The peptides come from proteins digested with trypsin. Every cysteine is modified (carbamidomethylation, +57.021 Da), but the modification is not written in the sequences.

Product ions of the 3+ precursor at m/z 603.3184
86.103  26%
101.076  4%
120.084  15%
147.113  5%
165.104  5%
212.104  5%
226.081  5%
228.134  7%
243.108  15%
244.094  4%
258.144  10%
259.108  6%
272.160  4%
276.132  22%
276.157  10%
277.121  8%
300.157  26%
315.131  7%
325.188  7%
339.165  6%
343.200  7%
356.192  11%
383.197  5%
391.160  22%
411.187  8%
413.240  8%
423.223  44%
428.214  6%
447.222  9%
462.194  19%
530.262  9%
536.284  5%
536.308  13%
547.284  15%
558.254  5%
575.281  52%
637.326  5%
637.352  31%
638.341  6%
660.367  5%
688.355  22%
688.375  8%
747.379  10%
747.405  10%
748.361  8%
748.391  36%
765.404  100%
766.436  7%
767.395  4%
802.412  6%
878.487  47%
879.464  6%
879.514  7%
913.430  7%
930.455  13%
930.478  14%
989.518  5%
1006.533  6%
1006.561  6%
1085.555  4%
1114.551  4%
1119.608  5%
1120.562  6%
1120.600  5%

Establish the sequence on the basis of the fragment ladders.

The neutral mass of the precursor (m/z 603.3184, 3+) is 1806.933 Da.

From a start of water plus a proton (19.018), the y ions read from the C-terminal end:
y1 147.113: +128.095 = K
y2 276.157: +129.044 = E
y3 423.223: +147.066 = F
y4 536.308: +113.085 = L/I
y5 637.352: +101.044 = T
y6 765.404: +128.052 = Q
y7 878.487: +113.083 = L/I
y8 1006.561: +128.074 = Q
y9 1120.600: +114.039 = N
Mass difference, last y ion to MH+: 687.34 = a gap, left open

b fragments, read from the N-terminus, starting with one proton (1.007):
b2 276.132: +275.125 = tentatively F + Q, or K + M(+15.99), order unknown
b3 391.160: +115.028 = D
b4 462.194: +71.034 = A
b5 575.281: +113.087 = L/I
b6 688.375: +113.094 = L/I
b7 802.412: +114.037 = N
b8 930.478: +128.066 = Q

What the steps support is [gap 275.125]DALLNQLQTLFEK; they leave the rest open. Leu and Ile weigh the same, so both are written L.

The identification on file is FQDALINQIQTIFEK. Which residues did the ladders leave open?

The gap of 275.125 is FQ, calculated 275.127.
Its calculated mass is 1806.952 Da, and the precursor gives 1806.933.

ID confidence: almost certain
Matched peaks:
120.084	F immonium
147.113	y(1)
228.134	internal-IN
243.108	internal-NQ
244.094	internal-QD
258.144	y(2)-H2O
259.108	b(2)-NH3
276.132	b(2)
276.157	y(2)
300.157	internal-DAL
315.131	internal-QDA
325.188	internal-IQT-H2O
343.200	internal-IQT
356.192	internal-INQ
391.160	b(3)
413.240	internal-DALI
423.223	y(3)
428.214	internal-QDAL
462.194	b(4)
536.308	y(4)
547.284	a(5)
558.254	b(5)-NH3
575.281	b(5)
637.352	y(5)
660.367	a(6)
688.375	b(6)
747.405	y(6)-H2O
748.391	y(6)-NH3
765.404	y(6)
802.412	b(7)
878.487	y(7)
913.430	b(8)-NH3
930.478	b(8)
989.518	y(8)-NH3
1006.561	y(8)
1120.600	y(9)